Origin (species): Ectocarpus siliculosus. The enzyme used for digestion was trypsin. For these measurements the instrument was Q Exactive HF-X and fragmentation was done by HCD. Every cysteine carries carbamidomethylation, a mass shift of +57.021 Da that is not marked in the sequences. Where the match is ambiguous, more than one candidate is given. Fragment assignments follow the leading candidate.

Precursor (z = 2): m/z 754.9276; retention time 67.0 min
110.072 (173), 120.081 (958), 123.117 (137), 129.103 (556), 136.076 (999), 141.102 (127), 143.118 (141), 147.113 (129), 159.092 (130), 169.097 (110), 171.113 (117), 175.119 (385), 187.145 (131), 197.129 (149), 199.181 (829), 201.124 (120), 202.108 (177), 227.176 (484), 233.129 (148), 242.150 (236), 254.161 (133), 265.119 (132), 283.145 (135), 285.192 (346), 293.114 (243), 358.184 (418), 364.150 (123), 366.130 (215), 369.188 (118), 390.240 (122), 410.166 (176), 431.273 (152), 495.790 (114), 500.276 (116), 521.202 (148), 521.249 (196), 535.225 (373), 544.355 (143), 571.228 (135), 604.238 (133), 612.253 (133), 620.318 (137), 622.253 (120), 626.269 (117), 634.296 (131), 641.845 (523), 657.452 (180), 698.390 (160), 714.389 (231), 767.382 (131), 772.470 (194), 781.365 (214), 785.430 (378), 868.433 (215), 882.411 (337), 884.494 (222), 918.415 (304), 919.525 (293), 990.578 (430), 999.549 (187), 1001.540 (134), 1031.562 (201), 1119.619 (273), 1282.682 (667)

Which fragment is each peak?
175.119 y1 +R
431.273 y3 +KQ
544.355 y4 +I
772.470 y6 +DI
990.578 y8 +AF
495.790 y8(2+)
1119.619 y9 +E
1282.682 y10 +Y
641.845 y10(2+)
698.390 y11(2+) +I
227.176 b2 +II
390.240 b3 +Y
199.181 a2
265.119 YE-CO internal
293.114 YE internal
364.150 YEA internal
120.081 imm(F)
136.076 imm(Y)

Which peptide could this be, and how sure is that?
IIYEAFDIIKQR
How sure: 0.99
Lower-ranked matches: n/a
Probable second peptide in the scan: SDYLFVAGGPVGTAR (2+, m/z 755.39): b3 366.130, y8 714.389, y9 785.430, y10 884.494, y11 1031.562